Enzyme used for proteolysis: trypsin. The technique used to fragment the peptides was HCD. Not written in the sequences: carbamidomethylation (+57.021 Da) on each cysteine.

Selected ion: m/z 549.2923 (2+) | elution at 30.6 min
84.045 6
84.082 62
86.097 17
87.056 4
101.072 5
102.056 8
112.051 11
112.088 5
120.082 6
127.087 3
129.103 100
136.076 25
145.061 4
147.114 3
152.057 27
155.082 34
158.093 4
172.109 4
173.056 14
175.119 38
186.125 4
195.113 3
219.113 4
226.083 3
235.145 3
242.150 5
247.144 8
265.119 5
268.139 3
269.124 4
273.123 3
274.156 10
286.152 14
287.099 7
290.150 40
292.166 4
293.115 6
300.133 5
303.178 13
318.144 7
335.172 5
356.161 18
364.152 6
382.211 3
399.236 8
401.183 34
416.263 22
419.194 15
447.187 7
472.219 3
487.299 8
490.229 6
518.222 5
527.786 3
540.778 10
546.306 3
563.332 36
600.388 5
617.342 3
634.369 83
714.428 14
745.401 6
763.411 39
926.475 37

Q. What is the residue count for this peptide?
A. It has 8 residues.

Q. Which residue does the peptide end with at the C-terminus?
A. R = arginine.

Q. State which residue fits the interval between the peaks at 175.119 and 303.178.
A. The two peaks differ by 128.059; this matches glutamine (Q), residue mass 128.059.

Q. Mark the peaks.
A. 175.12 y1+; 303.18 y2+; 416.26 y3+; 563.33 y4+; 634.37 y5+; 763.41 y6+; 382.21 y6++; 926.48 y7+; 172.11 b1+; 335.17 b2+; 158.09 y1-NH3+; 286.15 y2-NH3+; 399.24 y3-NH3+; 546.31 y4-NH3+; 617.34 y5-NH3+; 745.40 y6-H2O+; 318.14 b2-NH3+; 447.19 b3-NH3+; 518.22 b4-NH3+; 540.78 p-NH3++; 219.11 internal AF; 242.15 internal LQ; 265.12 internal YE-CO; 293.12 internal YE; 364.15 internal YEA; 84.05 E-H2O immonium; 84.08 K-NH3 immonium; 86.10 L/I immonium; 101.07 Q immonium; 102.06 E immonium; 112.09 R-NH3 immonium; 120.08 F immonium; 136.08 Y immonium

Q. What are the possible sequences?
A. (+43.01)-KYEAFLQR
Estimated confidence: secure, 99%